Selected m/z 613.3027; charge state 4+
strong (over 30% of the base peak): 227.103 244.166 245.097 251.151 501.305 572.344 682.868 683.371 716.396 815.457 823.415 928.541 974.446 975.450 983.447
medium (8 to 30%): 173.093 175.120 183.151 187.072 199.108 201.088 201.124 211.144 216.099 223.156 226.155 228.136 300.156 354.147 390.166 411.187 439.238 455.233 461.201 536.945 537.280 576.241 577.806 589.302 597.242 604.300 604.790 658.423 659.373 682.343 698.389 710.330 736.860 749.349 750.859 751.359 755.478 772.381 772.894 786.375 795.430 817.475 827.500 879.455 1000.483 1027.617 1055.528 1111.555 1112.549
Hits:
1. GEIC(cam)HLLC(cam)KPEYAYGSAGSLPK [99%]
Mods: carbamidomethylation on C4 and carbamidomethylation on C8
Elemental formula: C108H168N28O33S2
Calculated mass: 2449.1770 Da
Mass error: +1.9 ppm
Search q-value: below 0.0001
Stretches of unproven order: G1-E2, C4-H5, K9-Y12, G18-L20, P21-K22
Labelled peaks:
- int LP-CO, 183.15
- b2, 187.07
- int PE-CO, 199.11
- int SL, 201.12
- int LP, 211.14
- int GSA, 216.10
- int HL-CO, 223.16
- y2-H2O, 226.16
- int PE, 227.10
- y2, 244.17
- int HL, 251.15
- b3, 300.16
- int PEY, 390.17
- int PEYA, 461.20
- y5, 501.31
- y6, 572.34
- b5, 597.24
- y7, 659.37
- y8-H2O, 698.39
- b6, 710.33
- y8, 716.40
- b12++, 750.86
- b12++ 13C, 751.36
- b13++, 786.38
- b7, 823.42
- y9, 879.46
- b17++, 975.45
- b8, 983.45

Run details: Biological source: Homo sapiens. The sample: time: 7 h; method: label-free. Proteolysis: trypsin. Fragmentation by HCD.